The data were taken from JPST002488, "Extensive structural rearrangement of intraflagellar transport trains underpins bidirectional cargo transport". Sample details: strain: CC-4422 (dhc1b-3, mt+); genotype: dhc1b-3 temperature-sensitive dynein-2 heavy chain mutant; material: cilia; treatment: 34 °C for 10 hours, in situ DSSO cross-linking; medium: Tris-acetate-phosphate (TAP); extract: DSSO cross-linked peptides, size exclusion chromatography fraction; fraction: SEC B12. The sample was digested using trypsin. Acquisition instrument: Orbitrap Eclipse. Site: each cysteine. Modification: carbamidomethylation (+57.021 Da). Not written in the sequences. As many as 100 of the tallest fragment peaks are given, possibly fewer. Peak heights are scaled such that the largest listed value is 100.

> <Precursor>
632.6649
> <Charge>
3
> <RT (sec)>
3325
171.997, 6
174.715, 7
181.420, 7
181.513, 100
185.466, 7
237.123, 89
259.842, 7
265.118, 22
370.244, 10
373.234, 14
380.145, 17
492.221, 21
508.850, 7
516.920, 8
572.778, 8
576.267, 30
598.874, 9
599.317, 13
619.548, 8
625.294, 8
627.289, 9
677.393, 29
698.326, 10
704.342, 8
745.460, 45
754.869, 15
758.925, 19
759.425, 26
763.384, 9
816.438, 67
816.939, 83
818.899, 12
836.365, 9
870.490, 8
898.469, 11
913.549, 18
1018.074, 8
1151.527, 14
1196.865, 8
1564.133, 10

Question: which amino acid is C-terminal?
K (lysine).

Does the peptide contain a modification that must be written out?
Nope.

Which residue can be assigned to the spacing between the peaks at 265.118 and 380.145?
Difference 115.027, in line with aspartate (D) (residue mass 115.027).

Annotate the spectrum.
237.123,a2
265.118,b2
370.244,y3-H2O
373.234,y6^2
380.145,b3
492.221,b7^2
576.267,b9^2
677.393,y11^2
698.326,b11^2
745.460,y6
754.869,b12^2
758.925,y12^2
759.425,y12^2 13C
816.438,y13^2
816.939,y13^2 13C
818.899,b13^2
836.365,b6
913.549,y8
1151.527,b9

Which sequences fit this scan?
TYDYHRFPAPFIQIK [99%]

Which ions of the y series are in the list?
y6, y8, y11, y12 and y13.

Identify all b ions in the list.
b2, b3, b6, b7, b9, b11, b12 and b13.

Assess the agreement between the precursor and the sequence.
Using the theoretical m/z of 632.6649, one obtains an error of -0.1 ppm.